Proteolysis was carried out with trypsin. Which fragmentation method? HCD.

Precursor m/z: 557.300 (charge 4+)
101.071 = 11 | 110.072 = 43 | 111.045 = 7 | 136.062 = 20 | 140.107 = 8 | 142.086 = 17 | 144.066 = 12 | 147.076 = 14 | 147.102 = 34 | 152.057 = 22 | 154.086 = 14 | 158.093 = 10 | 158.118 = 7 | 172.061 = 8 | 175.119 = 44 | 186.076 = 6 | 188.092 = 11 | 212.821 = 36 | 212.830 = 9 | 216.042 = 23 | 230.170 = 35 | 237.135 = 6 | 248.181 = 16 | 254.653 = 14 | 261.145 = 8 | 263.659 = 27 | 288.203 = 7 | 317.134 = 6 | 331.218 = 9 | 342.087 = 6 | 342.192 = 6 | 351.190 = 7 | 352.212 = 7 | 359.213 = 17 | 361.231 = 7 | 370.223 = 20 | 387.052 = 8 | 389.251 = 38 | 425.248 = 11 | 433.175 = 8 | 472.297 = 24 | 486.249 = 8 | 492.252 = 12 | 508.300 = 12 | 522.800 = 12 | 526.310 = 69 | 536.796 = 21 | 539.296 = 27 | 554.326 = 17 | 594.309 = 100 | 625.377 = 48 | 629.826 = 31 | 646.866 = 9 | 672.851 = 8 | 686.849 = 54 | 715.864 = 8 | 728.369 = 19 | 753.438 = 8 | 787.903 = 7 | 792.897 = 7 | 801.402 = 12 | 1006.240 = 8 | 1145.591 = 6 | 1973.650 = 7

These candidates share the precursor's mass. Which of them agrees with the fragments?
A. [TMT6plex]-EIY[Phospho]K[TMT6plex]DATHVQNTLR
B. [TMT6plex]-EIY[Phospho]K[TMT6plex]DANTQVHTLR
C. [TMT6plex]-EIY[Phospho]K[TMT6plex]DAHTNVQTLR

B; [TMT6plex]-EIY[Phospho]K[TMT6plex]DANTQVHTLR. Totals of matched b and y ions: 8 for A, 14 for B and 8 for C.

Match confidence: very high, 99%
Marked peaks:
y1 +R	175.119
y2 +L	288.203
y3 +T	389.251
y4 +H	526.310
y4^2	263.659
y5 +V	625.377
y6 +Q	753.438
b1 +[TMT6plex]-E	359.213
b2 +I	472.297
b4^2 +Y[Phospho]K[TMT6plex]	536.796
b5^2 +D	594.309
b6^2 +A	629.826
b7^2 +N	686.849
b9^2 +TQ	801.402
y1-NH3	158.093
y4-H2O	508.300
y4-H2O^2	254.653
b8-H2O^2	728.369
a1	331.218
internal VH	237.135
Imm-Q	101.071
Imm-H	110.072
Imm-Y(ph)	216.042
intact tag	230.170